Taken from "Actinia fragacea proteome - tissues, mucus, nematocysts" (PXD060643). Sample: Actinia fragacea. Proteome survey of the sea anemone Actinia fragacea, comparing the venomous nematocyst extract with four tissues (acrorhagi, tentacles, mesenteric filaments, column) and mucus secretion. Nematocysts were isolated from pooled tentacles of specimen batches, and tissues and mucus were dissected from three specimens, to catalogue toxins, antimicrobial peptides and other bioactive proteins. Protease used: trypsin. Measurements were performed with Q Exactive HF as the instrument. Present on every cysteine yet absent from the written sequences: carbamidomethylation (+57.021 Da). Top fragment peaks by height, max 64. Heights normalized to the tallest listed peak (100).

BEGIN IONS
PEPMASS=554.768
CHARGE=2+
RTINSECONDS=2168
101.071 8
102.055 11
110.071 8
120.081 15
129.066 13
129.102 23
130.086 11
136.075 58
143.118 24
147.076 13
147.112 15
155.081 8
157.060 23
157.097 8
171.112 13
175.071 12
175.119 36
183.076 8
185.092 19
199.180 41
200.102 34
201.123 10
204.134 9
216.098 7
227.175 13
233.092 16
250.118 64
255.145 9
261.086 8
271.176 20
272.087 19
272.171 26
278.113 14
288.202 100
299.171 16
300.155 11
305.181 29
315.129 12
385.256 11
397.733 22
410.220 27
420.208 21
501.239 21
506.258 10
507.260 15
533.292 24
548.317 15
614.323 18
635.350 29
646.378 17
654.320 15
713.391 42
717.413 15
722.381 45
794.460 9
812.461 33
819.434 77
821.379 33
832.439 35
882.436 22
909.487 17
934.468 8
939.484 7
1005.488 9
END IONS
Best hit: SSDPSSYIPR, 99%
Modifications: none
Explained intensity: 29%
Bonds covered: 8 of 9
Measured neutral mass: 1107.521 Da
Assignments:
136.075,imm(Y)
147.076,a2
157.060,b2-H2O
175.071,b2
175.119,y1
255.145,y2-NH3
272.087,b3-H2O
272.171,y2
385.256,y3
410.220,y7++
548.317,y4
635.350,y5
722.381,y6
819.434,y7
934.468,y8